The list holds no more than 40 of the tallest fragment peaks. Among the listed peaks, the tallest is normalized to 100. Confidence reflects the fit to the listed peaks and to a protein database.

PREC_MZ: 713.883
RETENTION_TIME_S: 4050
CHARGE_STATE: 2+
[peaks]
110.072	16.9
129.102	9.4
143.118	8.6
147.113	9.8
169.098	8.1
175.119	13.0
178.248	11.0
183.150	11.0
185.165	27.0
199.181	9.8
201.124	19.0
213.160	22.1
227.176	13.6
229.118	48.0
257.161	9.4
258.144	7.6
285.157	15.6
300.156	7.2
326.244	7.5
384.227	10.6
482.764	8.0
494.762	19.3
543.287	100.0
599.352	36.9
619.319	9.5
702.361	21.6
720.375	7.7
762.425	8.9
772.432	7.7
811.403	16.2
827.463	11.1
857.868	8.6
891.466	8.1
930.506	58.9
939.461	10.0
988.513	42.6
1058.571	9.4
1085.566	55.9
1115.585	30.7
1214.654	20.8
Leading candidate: VEIPPESMLGVQK
How sure: 99%
Modifications: none
Molecular formula: C63H107N15O20S
Share of listed intensity explained: 45%
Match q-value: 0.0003
Measured neutral mass: 1425.751 Da
Residues the ladder does not order: V1-E2, S7-Q12
Fragment assignments: 129.102 y1-H2O | 147.113 y1 | 201.124 a2 | 229.118 b2 | 257.161 y2-H2O | 258.144 y2-NH3 | 285.157 GVQ internal | 494.762 y9++ | 543.287 y10++ | 762.425 y7 | 891.466 y8 | 988.513 y9 | 1085.566 y10
Looks chimeric with: VIVGGAPITPEFAR [z=2] - 175.119 y1 | 213.160 b2 | 619.319 y5 | 930.506 y8 | 1058.571 y10 | 1115.585 y11 | 1214.654 y12

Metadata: Sampled organism(s): Moorella thermoacetica ATCC 39073. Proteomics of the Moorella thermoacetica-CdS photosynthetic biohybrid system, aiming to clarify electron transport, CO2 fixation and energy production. Protease: trypsin. Instrument: Orbitrap Fusion Lumos, HCD.